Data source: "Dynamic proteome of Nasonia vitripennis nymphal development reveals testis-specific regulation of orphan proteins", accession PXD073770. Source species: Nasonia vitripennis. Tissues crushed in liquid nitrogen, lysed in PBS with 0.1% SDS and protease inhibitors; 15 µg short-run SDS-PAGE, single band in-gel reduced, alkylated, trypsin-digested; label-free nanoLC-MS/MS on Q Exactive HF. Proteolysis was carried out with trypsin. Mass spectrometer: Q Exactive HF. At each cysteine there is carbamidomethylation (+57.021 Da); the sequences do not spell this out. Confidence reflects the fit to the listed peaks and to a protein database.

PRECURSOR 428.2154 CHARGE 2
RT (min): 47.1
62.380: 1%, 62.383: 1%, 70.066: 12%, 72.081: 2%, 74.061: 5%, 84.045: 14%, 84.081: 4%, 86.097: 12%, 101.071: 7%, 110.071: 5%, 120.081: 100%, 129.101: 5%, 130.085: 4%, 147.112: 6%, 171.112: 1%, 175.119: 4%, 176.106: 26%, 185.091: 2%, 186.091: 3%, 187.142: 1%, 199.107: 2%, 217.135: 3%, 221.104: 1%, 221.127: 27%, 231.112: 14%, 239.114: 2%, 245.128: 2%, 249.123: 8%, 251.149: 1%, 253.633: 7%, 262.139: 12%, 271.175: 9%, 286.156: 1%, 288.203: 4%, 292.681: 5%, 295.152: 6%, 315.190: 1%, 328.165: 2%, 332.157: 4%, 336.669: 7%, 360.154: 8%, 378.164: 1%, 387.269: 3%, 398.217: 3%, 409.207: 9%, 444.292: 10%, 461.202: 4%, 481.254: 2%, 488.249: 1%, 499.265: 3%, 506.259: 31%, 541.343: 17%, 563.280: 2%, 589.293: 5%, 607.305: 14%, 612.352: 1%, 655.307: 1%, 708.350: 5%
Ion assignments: y1 at 147.112 | y2 at 262.139 | y3 at 409.207 | y4 at 506.259 | y4^2+ at 253.633 | y5 at 607.305 | y6 at 708.350 | b2 at 249.123 | y1-H2O at 129.101 | y1-NH3 at 130.085 | y4-H2O at 488.249 | y5-H2O at 589.293 | y5-H2O^2+ at 295.152 | b2-H2O at 231.112 | b3-H2O at 332.157 | a2 at 221.127 | TP-CO internal at 171.112 | TP internal at 199.107 | PF-CO internal at 217.135 | PF internal at 245.128 | PFD internal at 360.154 | TPFD internal at 461.202 | immonium P at 70.066 | immonium T at 74.061 | immonium K-NH3 at 84.081 | immonium F at 120.081
Best candidate: FTTPFDK
Confidence in the match: 0.99
Alternative assignments: none
Modifications: none
Elemental formula: C41H58N8O12
Precursor error: -1.4 ppm
Intensity explained: 66%
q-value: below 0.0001
Protein match: Apolipophorins (100120378, A0A7M7G5E8)
Residues: 1836-1842
Probably mixed in: FLHTLQPGVIR (3+, m/z 427.59): y1 at 175.119 | y2 at 288.203 | y3 at 387.269 | b3 at 398.217 | y4 at 444.292 | b4 at 499.265 | y5 at 541.343 | b5 at 612.352